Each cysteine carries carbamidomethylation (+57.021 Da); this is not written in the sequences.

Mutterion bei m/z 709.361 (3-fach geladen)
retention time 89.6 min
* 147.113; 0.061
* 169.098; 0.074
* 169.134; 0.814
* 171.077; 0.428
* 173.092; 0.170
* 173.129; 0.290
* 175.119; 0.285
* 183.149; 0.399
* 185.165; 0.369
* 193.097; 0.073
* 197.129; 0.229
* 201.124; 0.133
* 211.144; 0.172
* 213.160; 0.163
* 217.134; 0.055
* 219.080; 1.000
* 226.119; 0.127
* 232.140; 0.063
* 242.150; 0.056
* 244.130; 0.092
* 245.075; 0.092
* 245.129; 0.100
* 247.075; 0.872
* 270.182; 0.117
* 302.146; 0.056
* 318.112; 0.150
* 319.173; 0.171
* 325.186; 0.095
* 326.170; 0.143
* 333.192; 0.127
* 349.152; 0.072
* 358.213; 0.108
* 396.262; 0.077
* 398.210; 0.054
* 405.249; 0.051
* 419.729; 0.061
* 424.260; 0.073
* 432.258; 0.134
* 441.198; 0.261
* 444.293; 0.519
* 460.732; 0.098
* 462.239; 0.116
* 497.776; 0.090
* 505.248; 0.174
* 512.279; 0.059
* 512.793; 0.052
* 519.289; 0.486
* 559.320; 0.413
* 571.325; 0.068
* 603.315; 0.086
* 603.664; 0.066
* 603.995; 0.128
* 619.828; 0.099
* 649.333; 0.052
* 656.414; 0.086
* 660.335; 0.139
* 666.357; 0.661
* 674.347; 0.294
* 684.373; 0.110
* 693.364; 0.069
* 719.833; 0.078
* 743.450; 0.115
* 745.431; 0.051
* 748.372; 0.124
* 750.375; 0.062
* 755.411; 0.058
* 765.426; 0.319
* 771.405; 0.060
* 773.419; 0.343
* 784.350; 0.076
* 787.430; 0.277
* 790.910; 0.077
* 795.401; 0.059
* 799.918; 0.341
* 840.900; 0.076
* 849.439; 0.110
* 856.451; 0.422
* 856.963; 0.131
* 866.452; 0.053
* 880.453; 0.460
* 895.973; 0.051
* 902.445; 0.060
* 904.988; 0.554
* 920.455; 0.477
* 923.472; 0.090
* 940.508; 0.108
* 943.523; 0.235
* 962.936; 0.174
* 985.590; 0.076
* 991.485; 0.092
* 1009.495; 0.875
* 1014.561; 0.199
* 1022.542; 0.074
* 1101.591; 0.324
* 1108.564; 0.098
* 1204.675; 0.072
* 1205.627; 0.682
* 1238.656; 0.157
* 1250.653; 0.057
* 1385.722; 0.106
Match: DMAPLGGVFHSAGVLDDGVLR - confident
Chemical formula: C93H148N26O29S; Share of listed intensity explained: 34%; Bond coverage: 14 of 20; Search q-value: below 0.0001; Protein: Non-ribosomal peptide synthase/polyketide synthase (MXAN_4299, Q1D4E9); Measured neutral mass: 2125.061 Da
Peak labels:
175.119  y1
444.293  y4
559.320  y5
674.347  y6
787.430  y7
943.523  y9
1014.561  y10
1101.591  y11
1238.656  y12
619.828  y12++
1385.722  y13
693.364  y13++
771.405  y15++
799.918  y16++
904.988  y18++
603.664  y18+++
940.508  y19++
247.075  b2
318.112  b3
790.910  y16-H2O++
219.080  a2
270.182  internal GVL
325.186  internal PLGG
571.325  internal PLGGVF
603.995  y18+++ 13C

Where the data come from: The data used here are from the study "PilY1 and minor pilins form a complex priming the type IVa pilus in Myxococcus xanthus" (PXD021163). Taxonomy: Myxococcus xanthus DK 1622. Sample conditions: strain: DK1622 derivative. Proteins were digested with trypsin. Acquired on Q Exactive.